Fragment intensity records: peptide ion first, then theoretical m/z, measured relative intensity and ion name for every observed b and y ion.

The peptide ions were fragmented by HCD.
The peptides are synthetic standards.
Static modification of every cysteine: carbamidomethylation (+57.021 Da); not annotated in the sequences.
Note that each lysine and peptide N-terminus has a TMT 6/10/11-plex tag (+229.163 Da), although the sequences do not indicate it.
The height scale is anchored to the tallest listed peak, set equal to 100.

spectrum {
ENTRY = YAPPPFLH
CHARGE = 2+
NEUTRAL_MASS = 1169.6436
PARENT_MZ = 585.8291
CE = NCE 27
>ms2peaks
> 156.077 : 100 y1
> 269.161 : 27 y2
> 393.234 : 6 b1
> 416.229 : 2 y3
> 464.271 : 32 b2
> 513.282 : 4 y4
> 561.323 : 12 b3
> 610.335 : 3 y5
> 658.376 : 1 b4
> 707.388 : 7 y6
> 778.425 : 1 y7
> 902.497 : 27 b6
> 1015.581 : 35 b7
}

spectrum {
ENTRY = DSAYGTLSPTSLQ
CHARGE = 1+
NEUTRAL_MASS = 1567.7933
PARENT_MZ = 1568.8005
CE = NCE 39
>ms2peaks
> 147.076 : 17 y1
> 260.160 : 7 y2
> 345.197 : 92 b1
> 432.229 : 70 b2
> 503.266 : 100 b3
> 545.293 : 12 y5
> 666.330 : 71 b4
> 723.351 : 78 b5
> 824.399 : 93 b6
> 937.483 : 37 b7
> 1024.515 : 31 b8
> 1222.615 : 3 b10
}

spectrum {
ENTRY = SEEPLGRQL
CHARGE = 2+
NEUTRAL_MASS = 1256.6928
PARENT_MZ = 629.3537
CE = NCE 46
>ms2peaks
> 132.102 : 4 y1
> 260.160 : 4 y2
> 317.202 : 19 b1
> 416.262 : 2 y3
> 446.245 : 47 b2
> 473.283 : 6 y4
> 499.777 : 5 b7²⁺
> 575.287 : 100 b3
> 586.367 : 2 y5
> 672.340 : 20 b4
> 683.420 : 25 y6
> 785.424 : 10 b5
> 812.462 : 6 y7
> 842.446 : 9 b6
> 941.505 : 2 y8
}

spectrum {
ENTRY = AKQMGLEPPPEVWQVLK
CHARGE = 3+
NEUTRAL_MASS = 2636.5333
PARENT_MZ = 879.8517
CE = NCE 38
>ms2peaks
> 301.207 : 4 b1
> 329.736 : 2 b2²⁺
> 376.276 : 48 y1
> 393.766 : 7 b3²⁺
> 459.286 : 11 b4²⁺
> 487.797 : 47 b5²⁺
> 489.360 : 56 y2
> 544.339 : 45 b6²⁺
> 588.428 : 43 y3
> 608.860 : 98 b7²⁺
> 614.369 : 7 y8²⁺
> 657.386 : 100 b8²⁺
> 658.465 : 5 b2
> 662.895 : 70 y9²⁺
> 705.913 : 6 b9²⁺
> 711.421 : 35 y10²⁺
> 716.487 : 31 y4
> 786.524 : 10 b3
> 818.960 : 9 b11²⁺
> 868.495 : 6 b12²⁺
> 902.566 : 35 y5
> 917.564 : 7 b4
> 974.586 : 12 b5
> 1001.635 : 9 y6
> 1087.670 : 20 b6
> 1130.677 : 4 y7
> 1216.712 : 52 b7
> 1227.730 : 19 y8
> 1313.765 : 2 b8
> 1324.783 : 10 y9
> 1421.835 : 7 y10
}